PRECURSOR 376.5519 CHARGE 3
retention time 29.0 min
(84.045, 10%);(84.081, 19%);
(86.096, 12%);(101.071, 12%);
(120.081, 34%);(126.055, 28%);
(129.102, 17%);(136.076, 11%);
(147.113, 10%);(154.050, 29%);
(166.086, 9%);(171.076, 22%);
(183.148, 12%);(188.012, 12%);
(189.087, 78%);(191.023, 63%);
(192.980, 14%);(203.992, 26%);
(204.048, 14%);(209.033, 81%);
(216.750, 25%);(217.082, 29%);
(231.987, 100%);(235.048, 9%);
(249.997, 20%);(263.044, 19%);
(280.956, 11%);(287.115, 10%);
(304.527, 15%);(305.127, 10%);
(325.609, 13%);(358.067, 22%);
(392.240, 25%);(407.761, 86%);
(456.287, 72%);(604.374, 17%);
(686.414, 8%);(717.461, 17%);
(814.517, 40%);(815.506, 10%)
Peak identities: 147.113 y1 +K, 604.374 y5, 717.461 y6 +L, 814.517 y7 +P, 407.761 y7++, 456.287 y8++ +P, 304.527 y8+++, 217.082 b2 +SE, 129.102 y1-H2O, 189.087 a2, 84.045 imm(E-H2O), 84.081 imm(K-NH3), 86.096 imm(L/I)
Assignment: SEPPLLRTSK, confident
PTMs: none | Theoretical neutral mass: 1126.6346 Da | Share of listed intensity explained: 40% | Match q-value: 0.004 | From protein: Uridine-cytidine kinase-like 1 (Uckl1, Q91YL3) | Location: 67-76 | Organism: Mus musculus | Observed mass: 1126.634 Da

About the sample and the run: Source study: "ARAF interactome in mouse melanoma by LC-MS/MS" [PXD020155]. The biological source of the sample is Mus musculus. Conditions of this sample: strain: NRAS-mutated mouse melanoma cells; material: cultured melanoma cells; medium: HAM F-12 with 10% fetal bovine serum; extract: anti-ARAF immunoprecipitation, on-bead tryptic digest. Digestion enzyme: trypsin. Recorded with HCD fragmentation (instrument: Q Exactive HF-X).